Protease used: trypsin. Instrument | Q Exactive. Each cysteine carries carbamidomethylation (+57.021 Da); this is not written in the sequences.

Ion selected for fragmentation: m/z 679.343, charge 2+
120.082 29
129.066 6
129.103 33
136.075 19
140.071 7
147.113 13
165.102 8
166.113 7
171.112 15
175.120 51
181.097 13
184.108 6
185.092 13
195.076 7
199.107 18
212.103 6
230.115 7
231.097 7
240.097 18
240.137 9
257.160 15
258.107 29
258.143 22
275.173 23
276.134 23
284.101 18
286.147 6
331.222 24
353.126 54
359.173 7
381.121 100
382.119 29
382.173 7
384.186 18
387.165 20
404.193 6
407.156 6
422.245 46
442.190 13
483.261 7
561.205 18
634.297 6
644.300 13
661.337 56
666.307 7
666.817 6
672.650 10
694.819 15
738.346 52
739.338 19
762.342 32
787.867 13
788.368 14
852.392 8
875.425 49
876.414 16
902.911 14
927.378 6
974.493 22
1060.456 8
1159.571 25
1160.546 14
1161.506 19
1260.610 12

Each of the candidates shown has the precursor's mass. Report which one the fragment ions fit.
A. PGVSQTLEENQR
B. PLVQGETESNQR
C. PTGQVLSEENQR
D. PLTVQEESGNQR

Option: C; peptide: PTGQVLSEENQR. Matched b and y fragment ions: 2 for A, 2 for B, 9 for C and 2 for D.

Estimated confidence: 99%
Annotation: 175.120 = y1 | 875.425 = y7 | 762.342 = y6 | 1159.571 = y10 | 974.493 = y8 | 384.186 = b4 | 199.107 = b2 | 171.112 = a2 | 181.097 = b2-H2O | 1260.610 = y11 | 483.261 = b5 | 286.147 = y2-NH3